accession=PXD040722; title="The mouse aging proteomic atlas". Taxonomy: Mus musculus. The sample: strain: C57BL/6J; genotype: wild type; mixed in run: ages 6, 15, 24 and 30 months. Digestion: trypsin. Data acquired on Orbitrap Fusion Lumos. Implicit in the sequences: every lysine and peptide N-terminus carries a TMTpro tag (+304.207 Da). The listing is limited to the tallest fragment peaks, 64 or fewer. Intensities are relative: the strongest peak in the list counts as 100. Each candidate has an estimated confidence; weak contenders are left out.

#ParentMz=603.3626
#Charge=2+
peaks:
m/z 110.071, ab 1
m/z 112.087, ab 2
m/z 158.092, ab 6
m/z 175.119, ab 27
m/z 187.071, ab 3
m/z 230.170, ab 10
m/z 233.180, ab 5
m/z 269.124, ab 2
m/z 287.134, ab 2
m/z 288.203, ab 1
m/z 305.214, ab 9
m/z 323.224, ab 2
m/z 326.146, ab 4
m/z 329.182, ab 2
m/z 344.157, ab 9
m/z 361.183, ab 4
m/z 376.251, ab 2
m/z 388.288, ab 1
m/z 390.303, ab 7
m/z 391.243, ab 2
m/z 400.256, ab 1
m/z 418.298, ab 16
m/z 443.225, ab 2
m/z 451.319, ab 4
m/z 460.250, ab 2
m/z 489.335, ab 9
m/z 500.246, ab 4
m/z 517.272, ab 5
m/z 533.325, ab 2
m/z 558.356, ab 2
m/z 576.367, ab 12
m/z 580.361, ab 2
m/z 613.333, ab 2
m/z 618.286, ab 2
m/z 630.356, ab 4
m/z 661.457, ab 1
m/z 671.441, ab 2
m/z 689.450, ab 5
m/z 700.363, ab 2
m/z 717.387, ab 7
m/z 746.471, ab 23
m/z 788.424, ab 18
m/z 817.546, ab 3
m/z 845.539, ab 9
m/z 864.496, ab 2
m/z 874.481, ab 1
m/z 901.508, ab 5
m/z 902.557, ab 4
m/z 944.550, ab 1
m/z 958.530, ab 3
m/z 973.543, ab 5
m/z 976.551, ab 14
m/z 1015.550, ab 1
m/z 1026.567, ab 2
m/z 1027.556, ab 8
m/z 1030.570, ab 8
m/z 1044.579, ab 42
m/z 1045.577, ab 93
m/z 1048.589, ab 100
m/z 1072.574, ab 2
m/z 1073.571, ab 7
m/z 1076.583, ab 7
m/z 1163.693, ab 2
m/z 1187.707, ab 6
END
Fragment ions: 175.119: y1 +R | 460.250: y4 +DVA | 517.272: y5 +G | 630.356: y6 +L | 717.387: y7 +S | 376.251: b1 +A | 489.335: b2 +L | 576.367: b3 +S | 689.450: b4 +L | 746.471: b5 +G | 158.092: y1-NH3 | 443.225: y4-NH3 | 500.246: y5-NH3 | 613.333: y6-NH3 | 700.363: y7-NH3 | 558.356: b3-H2O | 671.441: b4-H2O | 661.457: a4 | 112.087: Imm-R-NH3 | 305.214: whole tag
Candidates, best first:
1) ALSLGDVAR, 0.60
2) ALSLGVDAR, 0.40
These differ by one swap of neighbours.
Neutral mass: 1204.711 Da